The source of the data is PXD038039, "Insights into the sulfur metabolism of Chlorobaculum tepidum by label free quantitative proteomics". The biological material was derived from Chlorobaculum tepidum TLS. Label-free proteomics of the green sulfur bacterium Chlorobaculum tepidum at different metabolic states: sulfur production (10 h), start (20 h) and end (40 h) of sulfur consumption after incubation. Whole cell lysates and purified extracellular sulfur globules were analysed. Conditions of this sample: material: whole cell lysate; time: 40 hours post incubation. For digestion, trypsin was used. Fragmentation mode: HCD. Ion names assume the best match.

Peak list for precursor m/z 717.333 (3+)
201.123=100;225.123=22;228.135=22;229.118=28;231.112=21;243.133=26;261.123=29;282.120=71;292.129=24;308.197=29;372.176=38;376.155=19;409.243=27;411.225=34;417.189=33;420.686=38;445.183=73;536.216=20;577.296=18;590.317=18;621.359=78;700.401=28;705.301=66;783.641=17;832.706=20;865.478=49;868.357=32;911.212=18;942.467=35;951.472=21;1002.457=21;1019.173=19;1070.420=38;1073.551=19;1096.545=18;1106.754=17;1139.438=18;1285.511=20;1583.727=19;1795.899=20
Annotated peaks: 411.225 is y3, 621.359 is y5, 865.478 is y7, 282.120 is b3, 445.183 is b4, 705.301 is b6, 868.357 is b7, 1070.420 is b9, 1285.511 is b11, 1002.457 is b17++, 700.401 is y6-H2O, 1139.438 is b10-H2O, 417.189 is a4, 261.123 is int(YP), 308.197 is int(PPL), 409.243 is int(PPLT)
Leading candidate: SGHYPYYSDSQFPPLTYK - 99%
Mods: none
Theoretical neutral mass: 2148.9793 Da
Explained intensity: 51%
Backbone bonds with an ion: 9 of 17
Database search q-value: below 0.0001
From protein: Threonine--tRNA ligase (thrS, Q8KAN0)
Position in protein: 318-335
Measured neutral mass: 2148.977 Da